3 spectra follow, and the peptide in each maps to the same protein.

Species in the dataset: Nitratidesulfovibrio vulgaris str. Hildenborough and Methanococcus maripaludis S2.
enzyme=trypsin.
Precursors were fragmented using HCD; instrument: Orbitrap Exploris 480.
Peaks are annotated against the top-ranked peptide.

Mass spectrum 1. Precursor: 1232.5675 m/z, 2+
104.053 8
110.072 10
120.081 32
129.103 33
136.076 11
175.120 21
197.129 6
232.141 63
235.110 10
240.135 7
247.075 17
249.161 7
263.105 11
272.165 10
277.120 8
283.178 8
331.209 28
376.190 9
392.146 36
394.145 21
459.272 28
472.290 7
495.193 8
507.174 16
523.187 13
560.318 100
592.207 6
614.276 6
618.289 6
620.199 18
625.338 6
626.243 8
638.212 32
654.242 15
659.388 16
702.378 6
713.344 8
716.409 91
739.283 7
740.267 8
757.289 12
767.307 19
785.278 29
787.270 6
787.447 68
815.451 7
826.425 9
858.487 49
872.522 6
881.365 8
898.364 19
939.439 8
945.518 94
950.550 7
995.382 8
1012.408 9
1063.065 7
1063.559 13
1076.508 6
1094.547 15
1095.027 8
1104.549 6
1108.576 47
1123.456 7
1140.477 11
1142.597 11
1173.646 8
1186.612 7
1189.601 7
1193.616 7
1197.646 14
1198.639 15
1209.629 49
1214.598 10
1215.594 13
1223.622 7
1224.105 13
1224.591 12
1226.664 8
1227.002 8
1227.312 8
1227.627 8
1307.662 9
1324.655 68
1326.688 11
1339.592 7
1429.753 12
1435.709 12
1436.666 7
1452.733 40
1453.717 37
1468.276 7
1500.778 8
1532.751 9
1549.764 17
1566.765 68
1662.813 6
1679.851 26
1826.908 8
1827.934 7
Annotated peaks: {"104.05": "immonium M", "120.08": "immonium F", "136.08": "immonium Y", "175.12": "y1", "232.14": "y2", "235.11": "int DF-CO", "247.08": "b2", "263.11": "int DF", "277.12": "int FE", "331.21": "y3", "376.19": "int DFL", "392.15": "int DFE", "394.15": "b3", "459.27": "y4", "495.19": "a4", "507.17": "int DFED", "523.19": "b4", "560.32": "y5", "620.20": "b5-H2O", "638.21": "b5", "659.39": "y6", "716.41": "y7", "757.29": "a6", "785.28": "b6", "787.45": "y8", "858.49": "y9", "898.36": "b7", "945.52": "y10", "995.38": "b8-NH3", "1012.41": "b8", "1108.58": "y11", "1123.46": "b9-NH3", "1140.48": "b9", "1209.63": "y12", "1324.66": "y13", "1435.71": "y14-NH3", "1452.73": "y14", "1566.77": "y15", "1662.81": "y16-NH3", "1679.85": "y16", "1826.91": "y17"}
Ranking: {"MDFEDFLNQDTYSAAGVTQVGR": "confident"}

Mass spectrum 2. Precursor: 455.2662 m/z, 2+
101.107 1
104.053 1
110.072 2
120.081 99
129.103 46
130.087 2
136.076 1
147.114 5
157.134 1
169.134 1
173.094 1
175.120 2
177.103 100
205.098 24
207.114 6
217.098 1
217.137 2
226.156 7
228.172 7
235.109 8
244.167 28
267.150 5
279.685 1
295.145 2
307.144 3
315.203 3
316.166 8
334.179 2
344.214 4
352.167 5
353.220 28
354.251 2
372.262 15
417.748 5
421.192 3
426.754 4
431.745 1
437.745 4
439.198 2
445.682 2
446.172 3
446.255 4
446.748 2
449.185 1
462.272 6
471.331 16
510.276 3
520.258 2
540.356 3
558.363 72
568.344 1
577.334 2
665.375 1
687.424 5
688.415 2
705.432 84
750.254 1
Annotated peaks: {"101.11": "immonium K", "120.08": "immonium F", "129.10": "y1-H2O", "130.09": "y1-NH3", "147.11": "y1", "177.10": "a2", "205.10": "b2", "207.11": "int FS-CO", "217.10": "int FS-H2O", "226.16": "y2-H2O", "228.17": "int VK", "235.11": "int FS", "244.17": "y2", "267.15": "int FF-CO", "279.69": "y5^2+", "295.15": "int FF", "315.20": "int SVK", "316.17": "int FSV-H2O", "334.18": "int FSV", "344.21": "y6-H2O^2+", "352.17": "b3", "353.22": "y6^2+", "354.25": "y3-H2O", "372.26": "y3", "417.75": "y7-H2O^2+", "421.19": "b4-H2O", "426.75": "y7^2+", "439.20": "b4", "446.26": "precursor-H2O^2+", "446.75": "precursor-NH3^2+", "462.27": "int FSVK", "471.33": "y4", "520.26": "b5-H2O", "540.36": "y5-H2O", "558.36": "y5", "687.42": "y6-H2O", "705.43": "y6"}
Ranking: {"GFFSVKPK": "confident"}

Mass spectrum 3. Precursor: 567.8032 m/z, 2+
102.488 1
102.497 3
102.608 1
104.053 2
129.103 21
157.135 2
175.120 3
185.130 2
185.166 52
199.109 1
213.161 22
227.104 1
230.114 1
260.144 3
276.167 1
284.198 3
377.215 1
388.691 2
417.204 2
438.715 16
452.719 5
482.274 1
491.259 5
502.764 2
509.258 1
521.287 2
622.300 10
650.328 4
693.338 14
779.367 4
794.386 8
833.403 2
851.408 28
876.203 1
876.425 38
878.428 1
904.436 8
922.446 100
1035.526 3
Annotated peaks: {"104.05": "immonium M", "157.14": "int IA-CO", "175.12": "y1", "185.13": "int IA", "185.17": "a2", "213.16": "b2", "230.11": "int AGT", "276.17": "y2", "284.20": "b3", "377.22": "y3", "388.69": "y7-H2O^2+", "417.20": "y8-H2O^2+", "452.72": "y9-H2O^2+", "491.26": "y4", "509.26": "y10-H2O^2+", "622.30": "y5", "693.34": "y6", "794.39": "y7", "833.40": "y8-H2O", "851.41": "y8", "904.44": "y9-H2O", "922.45": "y9", "1035.53": "y10"}
Ranking: {"VIAGTAMNTTR": "confident"}
Looks chimeric with: MKPEEFAQR [z=2] - b2 260.14, y4 521.29, y5 650.33, y6 779.37, y7 876.43

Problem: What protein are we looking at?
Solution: Flagellar hook protein FlgE (flgE, Q72C41, Nitratidesulfovibrio vulgaris).

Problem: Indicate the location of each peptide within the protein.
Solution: MDFEDFLNQDTYSAAGVTQVGR (41-62), GFFSVKPK (93-100), VIAGTAMNTTR (280-290).

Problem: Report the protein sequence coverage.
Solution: Covered residues: 41/564 (7%).